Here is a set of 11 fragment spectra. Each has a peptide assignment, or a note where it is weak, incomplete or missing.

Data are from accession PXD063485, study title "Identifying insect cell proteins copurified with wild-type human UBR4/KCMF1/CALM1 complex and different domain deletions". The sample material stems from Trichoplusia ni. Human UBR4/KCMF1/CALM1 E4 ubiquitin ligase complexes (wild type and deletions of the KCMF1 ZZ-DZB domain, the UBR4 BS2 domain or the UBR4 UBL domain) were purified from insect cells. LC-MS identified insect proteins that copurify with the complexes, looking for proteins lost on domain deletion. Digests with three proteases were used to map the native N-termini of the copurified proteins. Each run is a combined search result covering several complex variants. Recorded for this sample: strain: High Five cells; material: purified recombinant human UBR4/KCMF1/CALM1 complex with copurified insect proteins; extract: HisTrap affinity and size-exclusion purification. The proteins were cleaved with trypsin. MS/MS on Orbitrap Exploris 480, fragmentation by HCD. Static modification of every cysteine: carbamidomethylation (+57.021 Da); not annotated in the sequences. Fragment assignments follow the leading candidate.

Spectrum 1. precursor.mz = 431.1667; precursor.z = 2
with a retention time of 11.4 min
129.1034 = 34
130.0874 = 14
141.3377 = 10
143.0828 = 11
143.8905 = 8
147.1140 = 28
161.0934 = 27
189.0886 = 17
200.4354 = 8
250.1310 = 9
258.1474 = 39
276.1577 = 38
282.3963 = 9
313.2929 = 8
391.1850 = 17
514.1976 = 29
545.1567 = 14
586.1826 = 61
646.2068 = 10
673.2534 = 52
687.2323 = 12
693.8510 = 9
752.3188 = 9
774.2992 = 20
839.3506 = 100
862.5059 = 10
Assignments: 147.1140 (y1), 276.1577 (y2), 391.1850 (y3), 673.2534 (y5), 774.2992 (y6), 189.0886 (b2), 586.1826 (b5), 129.1034 (y1-H2O), 130.0874 (y1-NH3), 258.1474 (y2-H2O), 161.0934 (a2)
Suggested sequence: STMEDEK + a sodium ion in place of a proton (+21.982 Da) (site open)
Probability: 0.90

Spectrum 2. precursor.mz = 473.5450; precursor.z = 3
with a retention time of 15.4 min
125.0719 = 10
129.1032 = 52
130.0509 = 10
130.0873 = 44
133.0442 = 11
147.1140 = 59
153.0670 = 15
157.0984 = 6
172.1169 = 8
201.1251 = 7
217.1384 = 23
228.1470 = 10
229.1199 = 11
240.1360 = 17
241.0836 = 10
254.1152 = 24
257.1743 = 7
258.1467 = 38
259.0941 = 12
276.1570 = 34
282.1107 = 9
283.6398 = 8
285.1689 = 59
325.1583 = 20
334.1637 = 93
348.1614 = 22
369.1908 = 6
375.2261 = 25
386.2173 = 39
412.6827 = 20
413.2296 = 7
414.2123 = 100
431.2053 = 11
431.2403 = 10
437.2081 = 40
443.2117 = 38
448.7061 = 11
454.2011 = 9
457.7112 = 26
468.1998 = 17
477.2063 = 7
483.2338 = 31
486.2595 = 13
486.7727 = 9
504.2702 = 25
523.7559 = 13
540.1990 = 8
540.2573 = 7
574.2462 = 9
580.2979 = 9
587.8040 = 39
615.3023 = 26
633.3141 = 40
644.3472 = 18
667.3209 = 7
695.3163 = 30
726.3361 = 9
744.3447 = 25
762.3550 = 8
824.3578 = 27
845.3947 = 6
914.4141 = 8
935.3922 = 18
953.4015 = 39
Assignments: 147.1140 (y1), 276.1570 (y2), 375.2261 (y3), 504.2702 (y4), 633.3141 (y5), 762.3550 (y6), 845.3947 (y7), 228.1470 (b2), 285.1689 (b3), 414.2123 (b4), 574.2462 (b5), 129.1032 (y1-H2O), 130.0873 (y1-NH3), 258.1467 (y2-H2O), 486.2595 (y4-H2O), 615.3023 (y5-H2O), 744.3447 (y6-H2O), 257.1743 (a3), 386.2173 (a4), 133.0442 (C(cam) immonium)
Suggested sequence: RAGECT(-h2o)EEEVEK
Probability: 0.45
Alternative assignments: RAGECTE(-h2o)EEVEK [0.40]
Organism: Trichoplusia ni

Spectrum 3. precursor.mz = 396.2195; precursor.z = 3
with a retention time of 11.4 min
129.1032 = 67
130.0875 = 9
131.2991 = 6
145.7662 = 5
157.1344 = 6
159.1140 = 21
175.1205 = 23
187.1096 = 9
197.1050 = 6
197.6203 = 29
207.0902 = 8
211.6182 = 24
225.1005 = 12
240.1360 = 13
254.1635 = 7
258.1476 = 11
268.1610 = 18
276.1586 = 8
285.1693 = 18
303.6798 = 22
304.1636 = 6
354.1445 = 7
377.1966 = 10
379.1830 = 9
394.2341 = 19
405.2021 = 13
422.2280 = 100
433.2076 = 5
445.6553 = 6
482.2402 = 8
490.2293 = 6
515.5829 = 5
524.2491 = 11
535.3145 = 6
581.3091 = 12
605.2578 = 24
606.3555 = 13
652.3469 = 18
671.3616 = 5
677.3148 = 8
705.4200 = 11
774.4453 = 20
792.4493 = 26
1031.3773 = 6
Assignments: 258.1476 (y2), 482.2402 (y4), 581.3091 (y5), 652.3469 (y6), 285.1693 (b2), 422.2280 (b3), 211.6182 (b3²⁺), 535.3145 (b4), 268.1610 (b4²⁺), 606.3555 (b5), 303.6798 (b5²⁺), 705.4200 (b6), 792.4493 (b7), 129.1032 (y1-H2O), 130.0875 (y1-NH3), 240.1360 (y2-H2O), 377.1966 (y3-H2O), 405.2021 (b3-NH3), 774.4453 (b7-H2O), 394.2341 (a3), 159.1140 (internal-VS-CO), 187.1096 (internal-VS), 197.1050 (internal-SH-CO), 207.0902 (internal-SH-H2O), 225.1005 (internal-SH)
Suggested sequence: RQHLAVSHE(-h2o)K
Probability: 0.75
Alternative assignments: RQHLAVS(-h2o)HEK [0.10]
Organism: Trichoplusia ni

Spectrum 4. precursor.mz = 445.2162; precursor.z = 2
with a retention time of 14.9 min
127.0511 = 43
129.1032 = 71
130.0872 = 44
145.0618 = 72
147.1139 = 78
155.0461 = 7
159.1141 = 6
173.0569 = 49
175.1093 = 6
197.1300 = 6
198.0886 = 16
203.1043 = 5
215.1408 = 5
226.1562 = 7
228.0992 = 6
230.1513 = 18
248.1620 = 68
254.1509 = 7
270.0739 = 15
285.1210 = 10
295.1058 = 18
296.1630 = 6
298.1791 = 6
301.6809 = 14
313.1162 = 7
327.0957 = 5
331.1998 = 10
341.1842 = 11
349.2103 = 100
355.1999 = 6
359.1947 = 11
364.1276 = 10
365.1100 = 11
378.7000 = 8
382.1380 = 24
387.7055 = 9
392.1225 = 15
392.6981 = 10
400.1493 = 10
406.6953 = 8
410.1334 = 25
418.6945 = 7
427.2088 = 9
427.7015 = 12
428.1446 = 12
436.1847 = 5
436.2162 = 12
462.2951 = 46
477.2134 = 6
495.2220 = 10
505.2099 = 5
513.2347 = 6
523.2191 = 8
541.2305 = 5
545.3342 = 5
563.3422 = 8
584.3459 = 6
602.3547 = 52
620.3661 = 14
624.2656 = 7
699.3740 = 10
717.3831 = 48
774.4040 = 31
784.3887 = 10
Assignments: 147.1139 (y1), 248.1620 (y2), 349.2103 (y3), 462.2951 (y4), 545.3342 (y5), 602.3547 (y6), 301.6809 (y6²⁺), 717.3831 (y7), 359.1947 (y7²⁺), 774.4040 (y8), 387.7055 (y8²⁺), 173.0569 (b2), 428.1446 (b5), 541.2305 (b6), 129.1032 (y1-H2O), 130.0872 (y1-NH3), 230.1513 (y2-H2O), 331.1998 (y3-H2O), 584.3459 (y6-H2O), 699.3740 (y7-H2O), 378.7000 (y8-H2O²⁺), 155.0461 (b2-H2O), 270.0739 (b3-H2O), 327.0957 (b4-H2O), 410.1334 (b5-H2O), 523.2191 (b6-H2O), 624.2656 (b7-H2O), 145.0618 (a2), 400.1493 (a5), 513.2347 (a6), 436.2162 (prec-H2O²⁺), 175.1093 (internal-TT-CO), 197.1300 (internal-T(-h2o)I), 203.1043 (internal-TT), 215.1408 (internal-IT), 254.1509 (internal-GT(-h2o)I), 298.1791 (internal-T(-h2o)IT), 313.1162 (internal-GDGT(-h2o)), 355.1999 (internal-GT(-h2o)IT)
Suggested sequence: DGDGT(-h2o)ITTK
Probability: 0.50
Alternative assignments: DGD(-h2o)GTITTK [0.35]
Organism: Trichoplusia ni

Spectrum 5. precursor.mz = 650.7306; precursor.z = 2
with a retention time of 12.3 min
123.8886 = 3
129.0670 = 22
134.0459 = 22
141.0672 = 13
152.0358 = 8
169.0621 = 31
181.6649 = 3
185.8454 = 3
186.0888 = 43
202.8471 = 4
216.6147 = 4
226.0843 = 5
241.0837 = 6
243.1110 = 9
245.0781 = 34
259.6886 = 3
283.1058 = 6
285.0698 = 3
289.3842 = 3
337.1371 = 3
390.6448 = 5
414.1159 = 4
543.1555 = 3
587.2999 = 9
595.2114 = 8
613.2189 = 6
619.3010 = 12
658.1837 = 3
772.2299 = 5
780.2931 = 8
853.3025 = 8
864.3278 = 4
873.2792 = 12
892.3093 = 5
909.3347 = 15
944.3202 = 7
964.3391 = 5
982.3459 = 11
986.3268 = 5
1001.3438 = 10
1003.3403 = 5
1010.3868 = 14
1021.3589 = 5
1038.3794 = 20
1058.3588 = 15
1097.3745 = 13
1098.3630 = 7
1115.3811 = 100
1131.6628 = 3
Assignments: 134.0459 (y1), 285.0698 (y2), 414.1159 (y3), 543.1555 (y4), 658.1837 (y5), 772.2299 (y6), 873.2792 (y7), 944.3202 (y8), 1001.3438 (y9), 1058.3588 (y10), 1115.3811 (y11), 186.0888 (b2), 243.1110 (b3), 1097.3745 (y11-H2O), 1098.3630 (y11-NH3), 169.0621 (b2-NH3), 226.0843 (b3-NH3), 283.1058 (b4-NH3), 129.0670 (internal-GA), 245.0781 (internal-DE)
Suggested sequence: GQGGGATNDEEED and a sodium ion in place of a proton (+21.982 Da), position not fixed by the fragments
Probability: 0.90
Organism: Trichoplusia ni

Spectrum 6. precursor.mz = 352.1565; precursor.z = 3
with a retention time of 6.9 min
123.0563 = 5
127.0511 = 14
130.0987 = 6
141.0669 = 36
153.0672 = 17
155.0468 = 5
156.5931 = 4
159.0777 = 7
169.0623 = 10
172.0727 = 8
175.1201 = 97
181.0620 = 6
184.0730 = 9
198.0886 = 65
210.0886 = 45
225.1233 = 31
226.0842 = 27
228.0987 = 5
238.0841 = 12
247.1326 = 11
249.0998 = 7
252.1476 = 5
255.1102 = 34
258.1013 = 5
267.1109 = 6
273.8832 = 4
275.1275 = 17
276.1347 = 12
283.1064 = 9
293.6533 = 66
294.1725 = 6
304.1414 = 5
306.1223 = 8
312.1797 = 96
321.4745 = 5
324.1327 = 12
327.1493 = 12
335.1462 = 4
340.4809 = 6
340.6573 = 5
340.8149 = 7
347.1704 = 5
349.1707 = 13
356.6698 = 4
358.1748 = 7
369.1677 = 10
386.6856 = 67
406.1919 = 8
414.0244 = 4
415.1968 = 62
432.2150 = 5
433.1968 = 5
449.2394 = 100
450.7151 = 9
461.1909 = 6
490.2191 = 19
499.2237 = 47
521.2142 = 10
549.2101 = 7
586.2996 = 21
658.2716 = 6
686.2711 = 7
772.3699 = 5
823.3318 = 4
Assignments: 175.1201 (y1), 312.1797 (y2), 156.5931 (y2²⁺), 449.2394 (y3), 225.1233 (y3²⁺), 586.2996 (y4), 293.6533 (y4²⁺), 358.1748 (y5²⁺), 772.3699 (y6), 386.6856 (y6²⁺), 415.1968 (y7²⁺), 450.7151 (y8²⁺), 499.2237 (y9²⁺), 155.0468 (b2), 226.0842 (b3), 283.1064 (b4), 432.2150 (y3-NH3), 349.1707 (y5-H2O²⁺), 406.1919 (y7-H2O²⁺), 490.2191 (y9-H2O²⁺), 127.0511 (a2), 198.0886 (a3), 255.1102 (a4), 141.0669 (internal-N(-nh3)A-CO), 169.0623 (internal-N(-nh3)A), 247.1326 (internal-HH-CO), 249.0998 (internal-EH-H2O), 267.1109 (internal-EH), 275.1275 (internal-HH), 306.1223 (internal-GEH-H2O), 324.1327 (internal-GEH), 461.1909 (internal-GEHH)
Suggested sequence: GN(-nh3)AGGEHHHR
Probability: 0.75

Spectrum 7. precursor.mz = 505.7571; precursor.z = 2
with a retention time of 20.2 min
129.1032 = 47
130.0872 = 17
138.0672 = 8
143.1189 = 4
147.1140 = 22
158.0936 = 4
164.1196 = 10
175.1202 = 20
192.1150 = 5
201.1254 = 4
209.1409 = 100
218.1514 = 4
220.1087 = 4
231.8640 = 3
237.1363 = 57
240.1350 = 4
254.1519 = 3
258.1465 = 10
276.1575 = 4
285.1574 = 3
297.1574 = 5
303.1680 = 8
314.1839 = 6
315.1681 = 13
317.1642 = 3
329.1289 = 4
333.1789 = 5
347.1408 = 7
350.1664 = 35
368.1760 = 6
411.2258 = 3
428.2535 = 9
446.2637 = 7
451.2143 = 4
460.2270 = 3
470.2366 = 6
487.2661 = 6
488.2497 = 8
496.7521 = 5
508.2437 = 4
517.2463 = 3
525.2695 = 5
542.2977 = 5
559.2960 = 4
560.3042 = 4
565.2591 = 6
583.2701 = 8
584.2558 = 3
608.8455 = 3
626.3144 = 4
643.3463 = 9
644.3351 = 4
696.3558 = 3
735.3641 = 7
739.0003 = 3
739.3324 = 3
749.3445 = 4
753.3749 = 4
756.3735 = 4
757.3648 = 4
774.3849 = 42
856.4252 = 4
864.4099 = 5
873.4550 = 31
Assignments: 147.1140 (y1), 258.1465 (y2), 315.1681 (y3), 428.2535 (y4), 542.2977 (y5), 643.3463 (y6), 774.3849 (y7), 873.4550 (y8), 237.1363 (b2), 368.1760 (b3), 583.2701 (b5), 696.3558 (b6), 753.3749 (b7), 864.4099 (b8), 129.1032 (y1-H2O), 130.0872 (y1-NH3), 240.1350 (y2-H2O), 297.1574 (y3-H2O), 411.2258 (y4-NH3), 525.2695 (y5-NH3), 626.3144 (y6-NH3), 756.3735 (y7-H2O), 757.3648 (y7-NH3), 856.4252 (y8-NH3), 350.1664 (b3-H2O), 451.2143 (b4-H2O), 565.2591 (b5-H2O), 735.3641 (b7-H2O), 209.1409 (a2), 496.7521 (prec-H2O²⁺), 285.1574 (internal-NLG), 329.1289 (internal-MTN-H2O), 347.1408 (internal-MTN), 460.2270 (internal-MTNL)
Suggested sequence: HVMTNLGE(-h2o)K
Probability: 0.90
Formula: C43H71N13O13S | Precursor mass error: -1.8 ppm | Organism: Trichoplusia ni | Order taken from the database: none

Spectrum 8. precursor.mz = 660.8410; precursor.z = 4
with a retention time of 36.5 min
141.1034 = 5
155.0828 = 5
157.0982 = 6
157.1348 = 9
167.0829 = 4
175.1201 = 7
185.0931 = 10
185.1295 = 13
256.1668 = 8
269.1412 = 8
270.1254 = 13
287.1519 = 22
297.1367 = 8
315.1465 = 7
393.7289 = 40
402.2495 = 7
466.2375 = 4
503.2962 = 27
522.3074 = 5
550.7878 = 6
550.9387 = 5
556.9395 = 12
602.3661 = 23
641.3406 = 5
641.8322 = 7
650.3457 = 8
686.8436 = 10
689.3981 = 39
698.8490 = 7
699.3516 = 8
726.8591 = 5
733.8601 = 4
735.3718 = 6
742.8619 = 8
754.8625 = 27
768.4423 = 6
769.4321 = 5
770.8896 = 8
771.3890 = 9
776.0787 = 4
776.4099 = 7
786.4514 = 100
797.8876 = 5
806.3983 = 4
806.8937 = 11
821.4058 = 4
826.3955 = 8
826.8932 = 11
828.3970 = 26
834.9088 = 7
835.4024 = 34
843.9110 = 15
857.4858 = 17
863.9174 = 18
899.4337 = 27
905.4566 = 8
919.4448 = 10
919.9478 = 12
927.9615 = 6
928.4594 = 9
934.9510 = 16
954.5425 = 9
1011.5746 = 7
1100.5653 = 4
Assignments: 175.1201 (y1), 402.2495 (y3), 503.2962 (y4), 602.3661 (y5), 689.3981 (y6), 786.4514 (y7), 393.7289 (y7²⁺), 857.4858 (y8), 954.5425 (y9), 1011.5746 (y10), 735.3718 (y14²⁺), 776.0787 (y22³⁺), 315.1465 (b2), 650.3457 (b11²⁺), 843.9110 (b15²⁺), 927.9615 (b17²⁺), 768.4423 (y7-H2O), 769.4321 (y7-NH3), 726.8591 (y14-NH3²⁺), 297.1367 (b2-H2O), 641.3406 (b11-H2O²⁺), 641.8322 (b11-NH3²⁺), 698.8490 (b12-H2O²⁺), 699.3516 (b12-NH3²⁺), 742.8619 (b13-NH3²⁺), 806.3983 (b14-H2O²⁺), 806.8937 (b14-NH3²⁺), 834.9088 (b15-H2O²⁺), 835.4024 (b15-NH3²⁺), 919.4448 (b17-NH3²⁺), 287.1519 (a2), 155.0828 (internal-PG), 157.0982 (internal-PS-CO), 167.0829 (internal-PS-H2O), 185.0931 (internal-PS), 776.4099 (y22³⁺ M+1), 919.9478 (b17-NH3²⁺ M+1), 928.4594 (b17²⁺ M+1)
Suggested sequence: QWPARPGLQHQN(deam)SQGPAPSVTLNR
Probability: 0.75
Alternative assignments: QWPARPGLQHQNSQ(deam)GPAPSVTLNR [0.15]
Organism: Trichoplusia ni

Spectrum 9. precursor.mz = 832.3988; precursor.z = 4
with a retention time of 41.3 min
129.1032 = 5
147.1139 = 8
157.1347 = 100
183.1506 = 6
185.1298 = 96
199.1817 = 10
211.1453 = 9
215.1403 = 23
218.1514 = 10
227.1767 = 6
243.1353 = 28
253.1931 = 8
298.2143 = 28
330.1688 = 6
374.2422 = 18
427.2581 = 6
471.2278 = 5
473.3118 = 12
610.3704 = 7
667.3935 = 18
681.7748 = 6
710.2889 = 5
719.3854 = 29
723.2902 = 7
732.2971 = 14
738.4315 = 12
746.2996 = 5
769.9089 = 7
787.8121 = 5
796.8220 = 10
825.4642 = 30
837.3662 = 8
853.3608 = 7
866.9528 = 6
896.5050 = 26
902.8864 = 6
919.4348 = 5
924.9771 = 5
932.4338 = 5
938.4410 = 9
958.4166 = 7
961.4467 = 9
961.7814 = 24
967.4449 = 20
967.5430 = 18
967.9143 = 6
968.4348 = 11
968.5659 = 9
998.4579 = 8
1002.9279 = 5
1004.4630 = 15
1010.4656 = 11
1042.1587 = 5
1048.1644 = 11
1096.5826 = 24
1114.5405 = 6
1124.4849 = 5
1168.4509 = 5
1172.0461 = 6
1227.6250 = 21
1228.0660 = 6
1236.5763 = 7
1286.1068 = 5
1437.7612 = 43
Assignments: 147.1139 (y1), 218.1514 (y2), 374.2422 (y4), 473.3118 (y5), 610.3704 (y6), 667.3935 (y7), 738.4315 (y8), 825.4642 (y9), 896.5050 (y10), 967.5430 (y11), 1096.5826 (y12), 1227.6250 (y13), 1437.7612 (y15), 719.3854 (y15²⁺), 769.9089 (y16²⁺), 866.9528 (y18²⁺), 1114.5405 (y22²⁺), 1172.0461 (y23²⁺), 1286.1068 (y25²⁺), 919.4348 (y27³⁺), 938.4410 (y28³⁺), 967.4449 (y29³⁺), 1010.4656 (y30³⁺), 1048.1644 (y31³⁺), 185.1298 (b2), 298.2143 (b3), 427.2581 (b4), 129.1032 (y1-H2O), 1228.0660 (y24-NH3²⁺), 157.1347 (a2), 183.1506 (internal-PL-CO), 199.1817 (internal-LL-CO), 211.1453 (internal-PL), 215.1403 (internal-LE-CO), 227.1767 (internal-LL), 243.1353 (internal-LE), 330.1688 (internal-LES), 471.2278 (internal-PLME)
Suggested sequence: ALLESGANVEDHNEN(deam)GHTPLMEAASAGHVGVAK
Probability: 0.80
Alternative assignments: ALLESGANVEDHN(deam)ENGHTPLMEAASAGHVGVAK [0.15]
Organism: Trichoplusia ni

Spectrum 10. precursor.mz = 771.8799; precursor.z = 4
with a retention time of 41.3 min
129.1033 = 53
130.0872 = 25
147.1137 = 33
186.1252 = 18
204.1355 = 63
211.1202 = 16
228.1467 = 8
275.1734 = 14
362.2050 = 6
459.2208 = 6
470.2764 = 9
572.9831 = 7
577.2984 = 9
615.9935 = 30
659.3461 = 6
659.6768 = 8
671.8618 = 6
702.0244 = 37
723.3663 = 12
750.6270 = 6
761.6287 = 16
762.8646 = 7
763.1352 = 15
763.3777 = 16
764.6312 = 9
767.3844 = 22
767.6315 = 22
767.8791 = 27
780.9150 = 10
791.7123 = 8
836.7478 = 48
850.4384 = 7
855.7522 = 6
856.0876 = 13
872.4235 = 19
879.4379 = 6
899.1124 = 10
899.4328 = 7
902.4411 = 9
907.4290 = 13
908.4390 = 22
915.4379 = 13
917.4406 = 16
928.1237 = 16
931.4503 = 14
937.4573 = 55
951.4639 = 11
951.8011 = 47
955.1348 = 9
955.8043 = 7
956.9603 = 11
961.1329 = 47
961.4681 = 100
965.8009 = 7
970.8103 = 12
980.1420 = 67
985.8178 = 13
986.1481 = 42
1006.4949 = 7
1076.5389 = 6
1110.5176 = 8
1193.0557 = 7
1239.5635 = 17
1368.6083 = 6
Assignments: 147.1137 (y1), 204.1355 (y2), 275.1734 (y3), 362.2050 (y4), 577.2984 (y7), 917.4406 (y10), 459.2208 (y10²⁺), 671.8618 (y14²⁺), 780.9150 (y16²⁺), 572.9831 (y17³⁺), 615.9935 (y18³⁺), 702.0244 (y20³⁺), 791.7123 (y23³⁺), 872.4235 (y25³⁺), 915.4379 (y26³⁺), 228.1467 (b2), 470.2764 (b4), 1110.5176 (b10), 1239.5635 (b11), 1368.6083 (b12), 907.4290 (b16²⁺), 956.9603 (b17²⁺), 1006.4949 (b18²⁺), 723.3663 (b19³⁺), 836.7478 (b22³⁺), 855.7522 (b23³⁺), 879.4379 (b24³⁺), 908.4390 (b25³⁺), 937.4573 (b26³⁺), 961.1329 (b27³⁺), 980.1420 (b28³⁺), 129.1033 (y1-H2O), 130.0872 (y1-NH3), 186.1252 (y2-H2O), 899.4328 (y10-H2O), 211.1202 (b2-NH3), 767.3844 (prec-H2O⁴⁺), 767.6315 (prec-NH3⁴⁺), 767.8791 (prec-NH3⁴⁺ M+1), 856.0876 (b23³⁺ M+1), 961.4681 (b27³⁺ M+1)
Suggested sequence: ARIELEN(-nh3)GDEEERFAAVVRPQDGASSAGK
Probability: 0.65

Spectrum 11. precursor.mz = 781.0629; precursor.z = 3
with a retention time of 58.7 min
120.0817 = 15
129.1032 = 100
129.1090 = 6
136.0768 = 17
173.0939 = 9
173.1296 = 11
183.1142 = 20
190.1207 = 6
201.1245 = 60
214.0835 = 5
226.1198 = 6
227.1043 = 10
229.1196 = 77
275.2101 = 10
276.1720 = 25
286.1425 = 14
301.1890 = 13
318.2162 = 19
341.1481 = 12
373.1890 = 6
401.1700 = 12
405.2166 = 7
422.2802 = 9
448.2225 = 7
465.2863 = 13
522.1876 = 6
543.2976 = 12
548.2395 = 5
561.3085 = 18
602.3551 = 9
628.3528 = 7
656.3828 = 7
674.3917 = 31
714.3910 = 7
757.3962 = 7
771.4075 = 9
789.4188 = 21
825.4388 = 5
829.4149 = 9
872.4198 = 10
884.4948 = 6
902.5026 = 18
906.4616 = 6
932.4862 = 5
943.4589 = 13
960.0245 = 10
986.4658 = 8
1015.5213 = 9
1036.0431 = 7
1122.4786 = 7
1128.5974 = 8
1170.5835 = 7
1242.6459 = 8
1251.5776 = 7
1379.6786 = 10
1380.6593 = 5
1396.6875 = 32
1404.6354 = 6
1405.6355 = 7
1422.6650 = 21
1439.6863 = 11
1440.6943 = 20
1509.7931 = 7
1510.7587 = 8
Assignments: 318.2162 (y2), 465.2863 (y3), 628.3528 (y4), 757.3962 (y5), 872.4198 (y6), 986.4658 (y7), 1439.6863 (y11), 229.1196 (b2), 789.4188 (b7), 902.5026 (b8), 1128.5974 (b10), 1242.6459 (b11), 129.1032 (y1-H2O), 301.1890 (y2-NH3), 1422.6650 (y11-NH3), 771.4075 (b7-H2O), 884.4948 (b8-H2O), 201.1245 (a2), 286.1425 (internal-DLG), 341.1481 (internal-PEN), 401.1700 (internal-DLGD), 448.2225 (internal-GDFK), 522.1876 (internal-NDEY), 120.0817 (F immonium), 136.0768 (Y immonium)
Suggested sequence: IDLGDFKLPENLNDEYFK(carb)K
Probability: 0.90
Formula: C107H161N25O34 | Precursor mass error: +1.3 ppm | Organism: Trichoplusia ni | Order taken from the database: I1-D2, L3-K7, P9-E10, K18-K19